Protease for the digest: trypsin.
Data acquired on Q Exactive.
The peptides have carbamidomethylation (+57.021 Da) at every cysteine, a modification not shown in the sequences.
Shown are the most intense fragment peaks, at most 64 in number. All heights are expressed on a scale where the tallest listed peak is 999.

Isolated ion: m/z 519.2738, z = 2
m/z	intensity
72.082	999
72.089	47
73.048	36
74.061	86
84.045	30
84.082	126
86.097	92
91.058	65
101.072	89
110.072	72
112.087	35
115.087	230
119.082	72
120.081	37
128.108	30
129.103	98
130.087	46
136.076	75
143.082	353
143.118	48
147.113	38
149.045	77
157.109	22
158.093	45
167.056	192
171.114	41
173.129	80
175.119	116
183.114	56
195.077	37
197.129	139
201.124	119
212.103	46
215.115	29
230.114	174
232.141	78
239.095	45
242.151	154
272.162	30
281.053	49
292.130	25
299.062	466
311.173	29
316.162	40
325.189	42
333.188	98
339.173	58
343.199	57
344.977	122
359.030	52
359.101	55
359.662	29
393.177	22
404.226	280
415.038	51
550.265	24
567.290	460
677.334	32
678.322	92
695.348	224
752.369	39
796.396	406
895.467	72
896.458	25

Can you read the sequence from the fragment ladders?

The precursor ion at m/z 519.2738 carries charge 2+, so its neutral mass is 1036.533 Da.

y ladder from the C-terminus, baseline water + proton = 19.018:
y1 175.119: +156.101 = R
y2 232.141: +57.022 = G
y3 333.188: +101.047 = T
y4 404.226: +71.038 = A
y5 567.290: +163.064 = Y
y6 695.348: +128.058 = Q
y7 796.396: +101.048 = T
y8 895.467: +99.071 = V
MH+ minus the last y ion: 142.07 = perhaps A + A

The b ladder begins at 1.007 (a proton) and is read from the N-terminus:
b2 143.082: +142.075 = perhaps A + A
b3 242.151: +99.069 = V
b4 343.199: +101.048 = T

Putting the steps together: <142.075>VTQYATGR. This is not a full sequence.

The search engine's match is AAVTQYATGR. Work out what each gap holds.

142.075 Da is AA, whose residues add up to 142.074.
Its calculated mass is 1036.530 Da, and the precursor gives 1036.533.

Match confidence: secure
Peak labels: 72.082 = imm V | 74.061 = imm T | 84.045 = imm Q-NH3 | 101.072 = imm Q | 112.087 = imm R-NH3 | 115.087 = a2 | 136.076 = imm Y | 143.082 = b2 | 143.118 = int AV-CO | 157.109 = y1-H2O | 158.093 = y1-NH3 | 171.114 = int AV | 173.129 = int VT-CO | 175.119 = y1 | 183.114 = int VT-H2O | 201.124 = int VT | 212.103 = int TQ-H2O | 215.115 = y2-NH3 | 230.114 = int TQ | 232.141 = y2 | 242.151 = b3 | 272.162 = int AVT | 292.130 = int QY | 316.162 = y3-NH3 | 325.189 = b4-H2O | 333.188 = y3 | 339.173 = y6-H2O^2+ | 343.199 = b4 | 393.177 = int TQY | 404.226 = y4 | 550.265 = y5-NH3 | 567.290 = y5 | 677.334 = y6-H2O | 678.322 = y6-NH3 | 695.348 = y6 | 796.396 = y7 | 895.467 = y8